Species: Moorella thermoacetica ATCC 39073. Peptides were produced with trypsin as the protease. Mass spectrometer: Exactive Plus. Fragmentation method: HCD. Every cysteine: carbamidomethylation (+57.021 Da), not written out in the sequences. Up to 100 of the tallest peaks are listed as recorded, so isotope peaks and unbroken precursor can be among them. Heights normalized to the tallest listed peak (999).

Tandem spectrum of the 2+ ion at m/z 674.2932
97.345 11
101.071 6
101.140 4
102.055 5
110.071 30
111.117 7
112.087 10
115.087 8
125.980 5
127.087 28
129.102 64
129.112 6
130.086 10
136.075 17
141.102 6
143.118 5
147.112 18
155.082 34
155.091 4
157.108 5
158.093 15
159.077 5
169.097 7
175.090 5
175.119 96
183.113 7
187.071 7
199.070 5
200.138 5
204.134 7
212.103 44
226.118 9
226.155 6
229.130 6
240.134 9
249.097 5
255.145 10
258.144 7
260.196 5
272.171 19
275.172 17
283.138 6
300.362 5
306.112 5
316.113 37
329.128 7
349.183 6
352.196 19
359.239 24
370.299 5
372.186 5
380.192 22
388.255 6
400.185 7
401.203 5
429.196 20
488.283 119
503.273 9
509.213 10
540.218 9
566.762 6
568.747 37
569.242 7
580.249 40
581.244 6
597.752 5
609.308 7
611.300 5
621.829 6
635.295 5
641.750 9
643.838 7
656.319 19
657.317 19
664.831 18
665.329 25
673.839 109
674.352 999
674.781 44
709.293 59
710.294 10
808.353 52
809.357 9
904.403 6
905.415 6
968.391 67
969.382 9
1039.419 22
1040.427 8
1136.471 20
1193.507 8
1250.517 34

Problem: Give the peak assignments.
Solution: y1 (175.119); y3 (349.183); y4 (509.213); y5 (580.249); y6 (709.293); y7 (808.353); y8 (968.391); y9 (1039.419); y10 (1136.471); y10++ (568.747); y11 (1193.507); y12 (1250.517); b2 (155.082); b3 (212.103); b5 (380.192); b6 (540.218); y1-H2O (157.108); y1-NH3 (158.093); a2 (127.087); a5 (352.196); int. PA-CO (141.102); int. PA (169.097); int. GPA (226.118); int. GGPA (283.138); int. PAC (329.128); imm. E (102.055); imm. R-NH3 (112.087); imm. R (129.112); y6 isotope (710.294); y7 isotope (809.357); y9 isotope (1040.427)

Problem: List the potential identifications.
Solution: PGGPACVEACSSR (99%)

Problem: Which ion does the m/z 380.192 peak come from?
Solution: The identity of the m/z 380.192 peak is b5: the first 5 residues (PGGPA), charge 1+.

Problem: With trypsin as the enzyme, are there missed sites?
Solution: There are none.

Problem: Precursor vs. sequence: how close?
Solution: Calc. m/z 674.2926, error +0.8 ppm.